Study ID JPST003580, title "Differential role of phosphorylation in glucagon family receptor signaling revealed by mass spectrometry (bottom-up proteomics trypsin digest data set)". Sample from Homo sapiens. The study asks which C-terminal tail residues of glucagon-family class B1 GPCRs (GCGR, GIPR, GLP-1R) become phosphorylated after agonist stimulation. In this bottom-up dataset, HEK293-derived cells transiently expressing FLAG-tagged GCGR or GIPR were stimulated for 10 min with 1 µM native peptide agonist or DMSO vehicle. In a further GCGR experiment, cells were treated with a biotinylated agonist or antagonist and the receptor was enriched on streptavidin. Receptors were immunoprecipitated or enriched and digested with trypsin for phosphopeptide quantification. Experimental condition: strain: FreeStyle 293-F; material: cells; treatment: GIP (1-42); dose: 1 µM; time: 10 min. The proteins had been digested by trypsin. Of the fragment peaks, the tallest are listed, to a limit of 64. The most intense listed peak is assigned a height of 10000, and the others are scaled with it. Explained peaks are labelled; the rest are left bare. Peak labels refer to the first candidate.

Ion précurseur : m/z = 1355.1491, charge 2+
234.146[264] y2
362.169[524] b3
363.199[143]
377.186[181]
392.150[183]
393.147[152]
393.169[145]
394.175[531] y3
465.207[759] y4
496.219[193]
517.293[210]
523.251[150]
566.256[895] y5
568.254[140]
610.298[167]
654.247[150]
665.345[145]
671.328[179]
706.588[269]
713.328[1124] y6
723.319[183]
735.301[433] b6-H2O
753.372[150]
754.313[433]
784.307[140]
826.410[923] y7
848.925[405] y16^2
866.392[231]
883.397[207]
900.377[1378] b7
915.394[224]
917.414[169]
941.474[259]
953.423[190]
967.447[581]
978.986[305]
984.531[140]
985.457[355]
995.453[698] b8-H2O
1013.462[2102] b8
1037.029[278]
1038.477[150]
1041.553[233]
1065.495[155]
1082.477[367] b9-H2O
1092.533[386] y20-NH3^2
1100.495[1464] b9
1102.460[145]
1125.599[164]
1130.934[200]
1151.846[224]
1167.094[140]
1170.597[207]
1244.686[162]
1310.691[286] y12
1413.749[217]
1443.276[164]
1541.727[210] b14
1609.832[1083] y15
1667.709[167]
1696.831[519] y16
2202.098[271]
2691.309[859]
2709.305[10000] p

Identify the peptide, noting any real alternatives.
1. FDVFEDFISPTTAAQTLLFTAC(+57.02)SK [99%]

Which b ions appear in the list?
b3, b7, b8, b9 and b14.

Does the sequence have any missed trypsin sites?
None present.

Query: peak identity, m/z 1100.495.
m/z 1100.495 is due to b9, that is, the first 9 residues (FDVFEDFIS), charge 1+.

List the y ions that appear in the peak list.
y2, y3, y4, y5, y6, y7, y12, y15 and y16.